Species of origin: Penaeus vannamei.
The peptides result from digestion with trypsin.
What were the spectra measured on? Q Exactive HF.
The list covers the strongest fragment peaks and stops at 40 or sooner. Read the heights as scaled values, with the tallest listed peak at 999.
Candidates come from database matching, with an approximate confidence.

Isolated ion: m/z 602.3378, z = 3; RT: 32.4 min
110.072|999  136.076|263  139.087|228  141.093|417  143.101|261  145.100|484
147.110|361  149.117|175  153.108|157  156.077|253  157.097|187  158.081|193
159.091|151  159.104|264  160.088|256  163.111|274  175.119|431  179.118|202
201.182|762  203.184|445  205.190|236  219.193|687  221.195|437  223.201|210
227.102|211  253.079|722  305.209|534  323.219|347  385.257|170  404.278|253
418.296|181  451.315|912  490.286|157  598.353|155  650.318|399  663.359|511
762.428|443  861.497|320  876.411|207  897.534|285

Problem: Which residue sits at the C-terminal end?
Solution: Lysine, i.e. K.

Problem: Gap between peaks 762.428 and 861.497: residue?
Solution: Here the gap is 99.069, a match for valine (V) with its residue mass of 99.068.

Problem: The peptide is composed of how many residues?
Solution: The peptide has 10 residues.

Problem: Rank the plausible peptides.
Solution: (+304.21)-TQEVVFAQM(+15.99)K(+304.21) (very high)

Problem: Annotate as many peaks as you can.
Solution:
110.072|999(?)  136.076|263(?)  139.087|228(?)  141.093|417(?)  143.101|261(?)  145.100|484(?)
147.110|361(?)  149.117|175(?)  153.108|157(?)  156.077|253(?)  157.097|187(?)  158.081|193(?)
159.091|151(?)  159.104|264(?)  160.088|256(?)  163.111|274(?)  175.119|431(?)  179.118|202(?)
201.182|762(?)  203.184|445(?)  205.190|236(?)  219.193|687(?)  221.195|437(?)  223.201|210(?)
227.102|211(?)  253.079|722(?)  305.209|534(?)  323.219|347(?)  385.257|170(?)  404.278|253(?)
418.296|181(?)  451.315|912(y1)  490.286|157(?)  598.353|155(y2)  650.318|399(?)  663.359|511(b3)
762.428|443(b4)  861.497|320(b5)  876.411|207(?)  897.534|285(?)

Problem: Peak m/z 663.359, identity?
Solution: That peak, m/z 663.359, is b3: the first 3 residues (TQE), charge 1+.

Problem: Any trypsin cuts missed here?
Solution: Missed cleavages: none.